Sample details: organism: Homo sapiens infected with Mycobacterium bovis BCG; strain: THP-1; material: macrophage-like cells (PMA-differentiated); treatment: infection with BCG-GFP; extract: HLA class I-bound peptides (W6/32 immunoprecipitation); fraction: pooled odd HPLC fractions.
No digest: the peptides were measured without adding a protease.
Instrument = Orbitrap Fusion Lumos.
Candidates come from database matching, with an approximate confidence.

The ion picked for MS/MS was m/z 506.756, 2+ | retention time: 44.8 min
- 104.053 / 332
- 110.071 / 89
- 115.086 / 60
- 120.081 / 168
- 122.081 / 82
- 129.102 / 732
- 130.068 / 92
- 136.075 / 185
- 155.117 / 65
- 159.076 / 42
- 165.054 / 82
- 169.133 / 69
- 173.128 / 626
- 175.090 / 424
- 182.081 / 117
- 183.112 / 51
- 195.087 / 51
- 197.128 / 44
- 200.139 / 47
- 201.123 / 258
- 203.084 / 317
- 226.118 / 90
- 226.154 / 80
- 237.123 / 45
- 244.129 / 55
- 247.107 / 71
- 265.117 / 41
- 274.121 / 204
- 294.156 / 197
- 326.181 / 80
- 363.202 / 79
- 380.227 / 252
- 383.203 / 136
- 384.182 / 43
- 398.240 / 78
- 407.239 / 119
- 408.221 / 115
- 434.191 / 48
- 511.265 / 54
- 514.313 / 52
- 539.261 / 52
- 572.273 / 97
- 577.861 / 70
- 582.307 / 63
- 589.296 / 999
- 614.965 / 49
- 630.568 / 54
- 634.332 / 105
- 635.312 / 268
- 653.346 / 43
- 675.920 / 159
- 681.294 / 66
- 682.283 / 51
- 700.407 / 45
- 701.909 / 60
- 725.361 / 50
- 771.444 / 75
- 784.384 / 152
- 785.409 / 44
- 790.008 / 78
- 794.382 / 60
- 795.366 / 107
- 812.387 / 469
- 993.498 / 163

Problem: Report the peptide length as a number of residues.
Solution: 9 amino acid residues.

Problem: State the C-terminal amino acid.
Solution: Leucine or isoleucine (L/I)

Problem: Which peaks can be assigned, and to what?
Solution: 173.128 (a2), 812.387 (y7), 201.123 (b2), 383.203 (y3), 795.366 (y7-17), 110.071 (imm. H), 794.382 (y7-18), 511.265 (y4), 183.112 (b2-18), 725.361 (y6), 384.182 (b7(2+))

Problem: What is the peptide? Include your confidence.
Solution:
* SLSDVQHNI 99%

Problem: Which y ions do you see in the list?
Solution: y3, y4, y6 and y7.